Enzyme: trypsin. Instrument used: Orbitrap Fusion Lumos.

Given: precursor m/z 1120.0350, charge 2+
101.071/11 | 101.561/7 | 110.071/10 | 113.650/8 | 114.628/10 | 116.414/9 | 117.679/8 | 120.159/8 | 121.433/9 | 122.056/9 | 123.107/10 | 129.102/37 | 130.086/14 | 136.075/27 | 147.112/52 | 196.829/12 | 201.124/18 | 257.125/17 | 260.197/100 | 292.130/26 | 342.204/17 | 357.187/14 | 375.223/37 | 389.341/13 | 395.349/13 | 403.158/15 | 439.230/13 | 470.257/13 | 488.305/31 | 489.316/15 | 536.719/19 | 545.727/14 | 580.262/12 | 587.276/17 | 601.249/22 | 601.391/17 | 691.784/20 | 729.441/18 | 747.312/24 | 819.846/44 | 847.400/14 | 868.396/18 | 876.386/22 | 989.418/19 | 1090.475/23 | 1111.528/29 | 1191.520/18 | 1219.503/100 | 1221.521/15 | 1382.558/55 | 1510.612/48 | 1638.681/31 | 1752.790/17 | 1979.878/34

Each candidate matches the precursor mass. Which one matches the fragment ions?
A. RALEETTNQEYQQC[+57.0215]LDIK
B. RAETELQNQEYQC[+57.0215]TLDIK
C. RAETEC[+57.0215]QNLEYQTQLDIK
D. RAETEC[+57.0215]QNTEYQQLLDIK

Option D, RAETEC[+57.0215]QNTEYQQLLDIK.

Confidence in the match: near certain
Ions assigned: 101.07 (Imm-Q); 129.10 (y1-H2O); 130.09 (y1-NH3); 136.08 (Imm-Y); 147.11 (y1); 257.13 (internal-QQ); 260.20 (y2); 292.13 (internal-YQ); 342.20 (internal-LLD); 357.19 (b3); 375.22 (y3); 470.26 (internal-QLLD); 488.31 (y4); 536.72 (b9-H2O^2+); 545.73 (b9^2+); 587.28 (b5); 601.25 (b10-H2O^2+); 601.39 (y5); 691.78 (b11^2+); 729.44 (y6); 747.31 (b6); 819.85 (b13^2+); 876.39 (b14^2+); 989.42 (b8); 1090.48 (b9); 1111.53 (precursor-NH3^2+); 1219.50 (b10); 1382.56 (b11); 1510.61 (b12); 1638.68 (b13); 1979.88 (b16)